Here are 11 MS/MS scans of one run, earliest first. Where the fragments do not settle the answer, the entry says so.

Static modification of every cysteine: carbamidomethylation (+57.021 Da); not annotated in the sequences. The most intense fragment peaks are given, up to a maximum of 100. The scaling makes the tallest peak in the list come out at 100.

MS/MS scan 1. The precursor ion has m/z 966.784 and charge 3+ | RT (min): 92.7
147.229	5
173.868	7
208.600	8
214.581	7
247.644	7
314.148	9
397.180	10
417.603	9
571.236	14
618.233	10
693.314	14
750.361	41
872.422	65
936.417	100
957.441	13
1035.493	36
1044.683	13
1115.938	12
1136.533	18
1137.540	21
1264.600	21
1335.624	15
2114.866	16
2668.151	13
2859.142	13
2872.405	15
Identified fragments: 750.361 y6; 936.417 y8; 1035.493 y9; 1136.533 y10; 1264.600 y12; 1335.624 y13; 693.314 b7; 872.422 y8-CH4SO; 1137.540 y23-NH3(2+); 571.236 int(PEQTD)
First choice: GSLGYQSPEQTDAIGGAGATVGESM[+15.9949]NVQR isolated at M+2, high / GSLGYQSPEQ[+0.9840]TDAIGGAGATVGESM[+15.9949]NVQR isolated at M+1, very low
Deamidation and a 13C precursor both add about 1 Da.
Monoisotopic mass: 2895.3305 Da
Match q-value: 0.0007

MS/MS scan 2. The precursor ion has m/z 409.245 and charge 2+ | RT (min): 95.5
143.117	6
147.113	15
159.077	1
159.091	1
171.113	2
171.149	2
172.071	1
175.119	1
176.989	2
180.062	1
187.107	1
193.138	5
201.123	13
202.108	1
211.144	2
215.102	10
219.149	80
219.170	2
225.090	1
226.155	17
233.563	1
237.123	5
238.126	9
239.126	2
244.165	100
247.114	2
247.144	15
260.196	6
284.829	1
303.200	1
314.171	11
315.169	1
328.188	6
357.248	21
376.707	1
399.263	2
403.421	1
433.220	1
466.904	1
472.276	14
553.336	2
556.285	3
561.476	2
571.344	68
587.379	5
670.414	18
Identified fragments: 147.113 y1; 244.165 y2; 357.248 y3; 472.276 y4; 571.344 y5; 670.414 y6; 247.144 b2; 226.155 y2-H2O; 553.336 y5-H2O; 219.149 a2; 187.107 int(VD-CO); 211.144 int(LP); 215.102 int(VD); 314.171 int(VVD); 328.188 int(VDL)
First choice: FVVDLPK, very high
Monoisotopic mass: 816.4745 Da
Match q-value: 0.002

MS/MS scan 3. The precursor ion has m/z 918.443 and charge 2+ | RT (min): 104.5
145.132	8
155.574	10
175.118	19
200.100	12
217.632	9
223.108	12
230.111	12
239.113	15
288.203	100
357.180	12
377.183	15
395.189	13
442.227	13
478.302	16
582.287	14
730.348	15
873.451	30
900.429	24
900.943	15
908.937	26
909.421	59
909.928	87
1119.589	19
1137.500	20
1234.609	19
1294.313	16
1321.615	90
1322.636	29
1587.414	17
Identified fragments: 175.118 y1; 288.203 y2; 873.451 y7; 1119.589 y9; 1234.609 y10; 1321.615 y11; 377.183 b3; 908.937 p-H2O(2+); 909.421 p-NH3(2+); 239.113 int(TH); 357.180 int(NLE); 909.928 p-NH3(2+) 13C
First choice: QFTHSDFVNNLEDLR isolated at M+1, very high
Monoisotopic mass: 1833.8646 Da
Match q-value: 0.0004

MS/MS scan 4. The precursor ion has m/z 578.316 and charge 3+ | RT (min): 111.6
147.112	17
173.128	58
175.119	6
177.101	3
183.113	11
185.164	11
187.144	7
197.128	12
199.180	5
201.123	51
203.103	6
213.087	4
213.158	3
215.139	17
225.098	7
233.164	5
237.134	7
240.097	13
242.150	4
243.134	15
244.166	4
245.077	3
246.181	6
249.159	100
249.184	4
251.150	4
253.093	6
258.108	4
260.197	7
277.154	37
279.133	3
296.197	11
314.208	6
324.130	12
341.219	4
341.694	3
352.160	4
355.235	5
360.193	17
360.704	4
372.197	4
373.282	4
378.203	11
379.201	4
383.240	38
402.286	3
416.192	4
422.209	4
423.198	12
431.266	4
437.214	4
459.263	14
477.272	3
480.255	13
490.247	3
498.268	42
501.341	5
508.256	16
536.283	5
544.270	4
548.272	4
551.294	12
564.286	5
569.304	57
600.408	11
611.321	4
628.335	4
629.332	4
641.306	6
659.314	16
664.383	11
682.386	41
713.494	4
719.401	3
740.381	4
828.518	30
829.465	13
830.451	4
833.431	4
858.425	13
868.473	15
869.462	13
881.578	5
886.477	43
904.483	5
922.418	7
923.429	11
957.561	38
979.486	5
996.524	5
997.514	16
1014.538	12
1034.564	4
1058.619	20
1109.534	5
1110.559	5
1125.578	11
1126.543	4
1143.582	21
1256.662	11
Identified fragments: 147.112 y1; 246.181 y2; 383.240 y3; 498.268 y4; 569.304 y5; 682.386 y6; 341.694 y6(2+); 829.465 y7; 886.477 y8; 1014.538 y9; 1143.582 y10; 1256.662 y11; 277.154 b2; 378.203 b3; 477.272 b4; 719.401 b6; 904.483 b8; 480.255 y4-H2O; 869.462 y8-NH3; 997.514 y9-NH3; 1125.578 y10-H2O; 1126.543 y10-NH3; 360.193 b3-H2O; 459.263 b4-H2O; 249.159 a2; 173.128 int(TV-CO); 183.113 int(TV-H2O); 185.164 int(VI-CO); 187.144 int(LT-CO); 197.128 int(LT-H2O); 201.123 int(TV); 213.158 int(VI); 215.139 int(LT); 225.098 int(N[+0.9840]H-CO); 237.134 int(HV); 240.097 int(EQ-H2O); 243.134 int(IE); 253.093 int(N[+0.9840]H); 258.108 int(EQ); 296.197 int(LTV-H2O); 314.208 int(LTV); 324.130 int(AN[+0.9840]H); 352.160 int(N[+0.9840]HV); 423.198 int(AN[+0.9840]HV); 437.214 int(LAN[+0.9840]H)
First choice: YLTVIEQGFLAN[+0.9840]HVK, very high
Monoisotopic mass: 1731.9196 Da
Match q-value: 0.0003

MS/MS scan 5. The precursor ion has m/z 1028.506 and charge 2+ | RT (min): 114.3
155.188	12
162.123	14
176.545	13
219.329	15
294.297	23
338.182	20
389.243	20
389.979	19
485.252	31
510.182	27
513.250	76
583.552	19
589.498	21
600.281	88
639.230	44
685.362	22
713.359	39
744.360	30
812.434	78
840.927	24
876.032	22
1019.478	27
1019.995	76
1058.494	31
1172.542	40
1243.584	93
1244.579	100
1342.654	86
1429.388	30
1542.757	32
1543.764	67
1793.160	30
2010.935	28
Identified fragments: 744.360 y7; 1058.494 y9; 1172.542 y10; 1243.584 y11; 1342.654 y12; 1542.757 y14; 513.250 b4; 600.281 b5; 713.359 b6; 812.434 b7; 338.182 y3-NH3; 485.252 a4; 685.362 a6; 1019.478 p-NH3(2+); 1244.579 y11 13C; 1543.764 y14 13C
First choice: FDLHSLVANWQNSSTHAK isolated at M+1, high
Monoisotopic mass: 2053.9970 Da
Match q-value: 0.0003

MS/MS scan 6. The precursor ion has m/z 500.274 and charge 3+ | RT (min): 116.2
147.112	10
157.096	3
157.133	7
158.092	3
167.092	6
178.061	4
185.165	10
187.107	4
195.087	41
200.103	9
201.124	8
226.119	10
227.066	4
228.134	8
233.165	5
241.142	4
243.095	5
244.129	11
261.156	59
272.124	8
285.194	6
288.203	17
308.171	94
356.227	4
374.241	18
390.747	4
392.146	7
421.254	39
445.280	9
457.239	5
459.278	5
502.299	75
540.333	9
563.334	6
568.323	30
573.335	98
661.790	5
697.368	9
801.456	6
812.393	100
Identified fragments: 147.112 y1; 261.156 y2; 374.241 y3; 445.280 y4; 502.299 y5; 573.335 y6; 801.456 y8; 195.087 b2; 308.171 b3; 421.254 b4; 568.323 b5; 697.368 b6; 812.393 b7; 244.129 y2-NH3; 356.227 y3-H2O; 457.239 y9-NH3(2+); 167.092 a2; 540.333 a5; 200.103 int(AGA); 228.134 int(IN); 392.146 int(FED)
First choice: GHLIFEDIAGAINK isolated at M+1, very high
Monoisotopic mass: 1496.7987 Da
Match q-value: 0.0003

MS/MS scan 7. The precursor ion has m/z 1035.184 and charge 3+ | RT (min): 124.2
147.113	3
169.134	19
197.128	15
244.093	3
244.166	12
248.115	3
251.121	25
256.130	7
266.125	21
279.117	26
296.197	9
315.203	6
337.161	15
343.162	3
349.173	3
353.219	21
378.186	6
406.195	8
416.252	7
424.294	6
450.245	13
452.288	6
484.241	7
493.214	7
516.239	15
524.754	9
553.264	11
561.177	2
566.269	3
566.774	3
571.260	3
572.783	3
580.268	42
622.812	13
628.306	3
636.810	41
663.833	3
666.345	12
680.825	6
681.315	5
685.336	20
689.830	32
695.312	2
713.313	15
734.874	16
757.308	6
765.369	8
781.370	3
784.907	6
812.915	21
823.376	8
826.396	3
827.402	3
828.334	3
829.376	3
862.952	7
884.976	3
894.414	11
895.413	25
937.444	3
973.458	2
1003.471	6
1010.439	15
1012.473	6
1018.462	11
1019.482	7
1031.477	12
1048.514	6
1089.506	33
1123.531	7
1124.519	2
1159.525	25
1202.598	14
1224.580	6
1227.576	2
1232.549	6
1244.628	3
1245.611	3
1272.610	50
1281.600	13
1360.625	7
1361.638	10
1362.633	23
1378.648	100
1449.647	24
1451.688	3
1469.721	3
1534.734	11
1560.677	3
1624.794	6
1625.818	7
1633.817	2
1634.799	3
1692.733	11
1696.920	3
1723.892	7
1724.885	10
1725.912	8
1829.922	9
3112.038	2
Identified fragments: 147.113 y1; 349.173 y3; 406.195 y4; 553.264 y5; 666.345 y6; 781.370 y7; 895.413 y8; 1010.439 y9; 1123.531 y10; 1224.580 y11; 1281.600 y12; 1378.648 y13; 689.830 y13(2+); 1534.734 y15; 1633.817 y16; 1829.922 y18; 266.125 b3; 337.161 b4; 450.245 b5; 765.369 b7; 894.414 b8; 1031.477 b9; 516.239 b9(2+); 1159.525 b10; 580.268 b10(2+); 1272.610 b11; 636.810 b11(2+); 685.336 b12(2+); 734.874 b13(2+); 812.915 b15(2+); 1723.892 b16; 1360.625 y13-H2O; 1361.638 y13-NH3; 680.825 y13-H2O(2+); 681.315 y13-NH3(2+); 248.115 b3-H2O; 571.260 b10-H2O(2+); 628.306 b11-NH3(2+); 1451.688 b13-NH3; 1469.721 b28-NH3(2+); 1003.471 a9; 169.134 int(PV-CO); 197.128 int(PV); 256.130 int(PGT); 296.197 int(PVV); 343.162 int(IDN); 353.219 int(PVVG); 452.288 int(PVVGV); 484.241 int(PGTID); 1362.633 y13-NH3 13C; 1724.885 b16 13C
First choice: GAHALWEEHQIPVVGVPGTIDNDIFGSDK isolated at M+2, very high
Monoisotopic mass: 3100.5254 Da
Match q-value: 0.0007

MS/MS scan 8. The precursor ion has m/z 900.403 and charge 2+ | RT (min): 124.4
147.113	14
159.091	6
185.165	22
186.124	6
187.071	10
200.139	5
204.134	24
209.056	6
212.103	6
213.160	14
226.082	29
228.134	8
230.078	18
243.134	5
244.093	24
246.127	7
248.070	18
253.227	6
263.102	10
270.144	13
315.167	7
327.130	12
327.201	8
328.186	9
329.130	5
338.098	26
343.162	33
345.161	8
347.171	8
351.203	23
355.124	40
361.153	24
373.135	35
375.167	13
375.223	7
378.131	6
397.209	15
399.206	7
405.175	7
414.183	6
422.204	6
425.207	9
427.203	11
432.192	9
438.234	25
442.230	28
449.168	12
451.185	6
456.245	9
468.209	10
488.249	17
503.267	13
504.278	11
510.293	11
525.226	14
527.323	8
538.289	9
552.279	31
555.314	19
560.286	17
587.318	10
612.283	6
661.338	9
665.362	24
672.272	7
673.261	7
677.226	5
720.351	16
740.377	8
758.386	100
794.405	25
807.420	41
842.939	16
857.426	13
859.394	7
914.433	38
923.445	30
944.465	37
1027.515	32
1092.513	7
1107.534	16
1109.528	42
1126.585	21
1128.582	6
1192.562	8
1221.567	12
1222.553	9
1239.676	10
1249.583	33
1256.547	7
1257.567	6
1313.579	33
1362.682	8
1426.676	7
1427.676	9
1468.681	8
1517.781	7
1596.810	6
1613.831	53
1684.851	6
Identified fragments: 147.113 y1; 204.134 y2; 351.203 y3; 438.234 y4; 552.279 y5; 665.362 y6; 794.405 y7; 923.445 y8; 1109.528 y9; 1313.579 y11; 1426.676 y12; 244.093 b2; 373.135 b3; 186.124 y2-H2O; 1192.562 y10-CH4SO; 1249.583 y11-CH4SO; 226.082 b2-H2O; 355.124 b3-H2O; 468.209 b4-H2O; 525.226 b5-H2O; 672.272 b6-H2O; 315.167 int(LNS); 159.091 imm W; 1427.676 y12 13C
First choice: ENELGM[+15.9949]WEELNSFGK isolated at M+1, very high
Monoisotopic mass: 1797.7880 Da
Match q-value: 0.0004

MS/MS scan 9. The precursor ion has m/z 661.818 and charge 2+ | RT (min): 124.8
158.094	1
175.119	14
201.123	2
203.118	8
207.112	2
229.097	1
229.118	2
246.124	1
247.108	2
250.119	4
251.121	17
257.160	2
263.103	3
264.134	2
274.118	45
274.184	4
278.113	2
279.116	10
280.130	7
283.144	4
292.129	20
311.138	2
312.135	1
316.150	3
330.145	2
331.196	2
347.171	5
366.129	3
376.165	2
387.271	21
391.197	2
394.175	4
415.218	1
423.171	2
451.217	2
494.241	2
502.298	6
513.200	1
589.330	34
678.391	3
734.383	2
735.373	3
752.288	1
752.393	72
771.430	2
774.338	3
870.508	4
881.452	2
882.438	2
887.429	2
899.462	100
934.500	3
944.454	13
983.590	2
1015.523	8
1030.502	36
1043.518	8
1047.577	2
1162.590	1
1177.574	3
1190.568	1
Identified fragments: 175.119 y1; 274.184 y2; 387.271 y3; 502.298 y4; 589.330 y5; 752.393 y6; 899.462 y7; 1030.502 y8; 1177.574 y9; 292.129 b3; 423.171 b4; 158.094 y1-NH3; 257.160 y2-NH3; 734.383 y6-H2O; 735.373 y6-NH3; 881.452 y7-H2O; 882.438 y7-NH3; 274.118 b3-H2O; 264.134 a3; 201.123 int(DL-CO); 229.118 int(DL); 251.121 int(FM-CO); 279.116 int(FM); 283.144 int(FY-CO); 311.138 int(FY); 316.150 int(SDL); 366.129 int(YSD); 415.218 int(SDLV); 513.200 int(FYSD)
First choice: GSFMFYSDLVR isolated at M+1, very high
Monoisotopic mass: 1320.6173 Da
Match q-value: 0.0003

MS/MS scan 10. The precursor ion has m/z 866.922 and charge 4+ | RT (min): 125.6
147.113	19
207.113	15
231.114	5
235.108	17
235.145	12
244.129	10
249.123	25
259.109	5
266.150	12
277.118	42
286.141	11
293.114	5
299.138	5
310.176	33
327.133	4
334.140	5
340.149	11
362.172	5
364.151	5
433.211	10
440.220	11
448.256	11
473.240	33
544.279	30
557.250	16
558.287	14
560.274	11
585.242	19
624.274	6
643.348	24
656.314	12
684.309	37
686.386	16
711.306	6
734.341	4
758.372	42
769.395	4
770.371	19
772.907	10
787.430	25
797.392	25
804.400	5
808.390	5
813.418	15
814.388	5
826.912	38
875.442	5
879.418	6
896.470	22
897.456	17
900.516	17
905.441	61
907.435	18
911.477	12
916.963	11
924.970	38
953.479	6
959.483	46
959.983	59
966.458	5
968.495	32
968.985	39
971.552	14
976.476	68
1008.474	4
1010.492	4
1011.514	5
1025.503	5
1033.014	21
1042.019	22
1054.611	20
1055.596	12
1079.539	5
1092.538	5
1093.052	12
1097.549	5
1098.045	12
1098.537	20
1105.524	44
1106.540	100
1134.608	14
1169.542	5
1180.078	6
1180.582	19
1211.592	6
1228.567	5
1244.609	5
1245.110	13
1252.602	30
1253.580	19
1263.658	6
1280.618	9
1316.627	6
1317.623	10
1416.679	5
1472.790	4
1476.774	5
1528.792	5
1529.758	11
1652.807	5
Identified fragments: 147.113 y1; 310.176 y2; 473.240 y3; 544.279 y4; 643.348 y5; 758.372 y6; 905.441 y7; 976.476 y8; 1105.524 y9; 1252.602 y10; 1098.537 y18(2+); 277.118 b2; 585.242 b5; 684.309 b6; 797.392 b7; 896.470 b8; 1010.492 b9; 1097.549 b10; 1211.592 b11; 770.371 b14(2+); 1652.807 b15; 826.912 b15(2+); 875.442 b16(2+); 924.970 b17(2+); 968.495 b18(2+); 1042.019 b19(2+); 1106.540 b20(2+); 1180.078 b21(2+); 1244.609 b22(2+); 259.109 b2-H2O; 334.140 b6-NH3(2+); 440.220 b8-NH3(2+); 1079.539 b10-H2O; 959.483 b18-H2O(2+); 959.983 b18-NH3(2+); 1033.014 b19-H2O(2+); 1098.045 b20-NH3(2+); 249.123 a2; 557.250 a5; 656.314 a6; 769.395 a7; 207.113 int(SF-CO); 235.108 int(SF); 286.141 int(DVA); 299.138 int(YY-CO); 327.133 int(YY); 362.172 int(FDV); 364.151 int(SFE); 433.211 int(AFDV); 560.274 int(PVSFE); 1180.582 b21(2+) 13C; 1245.110 b22(2+) 13C
First choice: FENGHVLVNSNGDRIPVSFEFEAFDVAYYK isolated at M+1, very high
Monoisotopic mass: 3462.6521 Da
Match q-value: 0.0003

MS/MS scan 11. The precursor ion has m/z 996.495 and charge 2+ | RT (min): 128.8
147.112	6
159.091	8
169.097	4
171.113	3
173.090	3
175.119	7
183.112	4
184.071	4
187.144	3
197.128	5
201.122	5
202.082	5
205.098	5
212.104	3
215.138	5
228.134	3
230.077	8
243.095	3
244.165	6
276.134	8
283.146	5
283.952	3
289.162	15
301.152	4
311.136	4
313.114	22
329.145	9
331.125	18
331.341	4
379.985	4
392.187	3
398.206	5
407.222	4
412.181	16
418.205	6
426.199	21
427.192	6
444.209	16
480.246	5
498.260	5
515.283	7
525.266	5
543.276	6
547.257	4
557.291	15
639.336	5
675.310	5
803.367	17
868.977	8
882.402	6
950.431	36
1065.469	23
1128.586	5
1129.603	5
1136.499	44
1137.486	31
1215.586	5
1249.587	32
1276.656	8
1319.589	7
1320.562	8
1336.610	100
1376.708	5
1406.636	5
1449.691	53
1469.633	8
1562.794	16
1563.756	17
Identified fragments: 175.119 y1; 289.162 y2; 418.205 y3; 547.257 y4; 675.310 y5; 803.367 y6; 950.431 y7; 1065.469 y8; 1136.499 y9; 1249.587 y10; 1336.610 y11; 1449.691 y12; 1562.794 y13; 329.145 b3; 543.276 b5; 1319.589 y11-NH3; 311.136 b3-H2O; 412.181 b4-H2O; 525.266 b5-H2O; 639.336 b6-NH3; 301.152 a3; 515.283 a5; 183.112 int(IS-H2O); 187.144 int(TL-CO); 197.128 int(TL-H2O); 201.122 int(IS); 202.082 int(N[+0.9840]N-CO); 215.138 int(TL); 230.077 int(N[+0.9840]N); 276.134 int(FQ); 313.114 int(N[+0.9840]NT-H2O); 331.125 int(N[+0.9840]NT); 444.209 int(N[+0.9840]NTL)
First choice: VN[+0.9840]NTLISLADFQQEENR, moderate / VNN[+0.9840]TLISLADFQQEENR, very low

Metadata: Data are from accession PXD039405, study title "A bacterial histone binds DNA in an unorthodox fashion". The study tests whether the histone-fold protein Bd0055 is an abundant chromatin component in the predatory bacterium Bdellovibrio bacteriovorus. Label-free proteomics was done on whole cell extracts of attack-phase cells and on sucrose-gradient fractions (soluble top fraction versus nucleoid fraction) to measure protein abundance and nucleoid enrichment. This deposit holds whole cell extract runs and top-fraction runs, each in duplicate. Sample conditions: organism: Bdellovibrio bacteriovorus; material: cells; extract: whole cell extract; method: Q Exactive, HCD, 120 min gradient. Proteins were digested with trypsin. How were the ions fragmented? By HCD.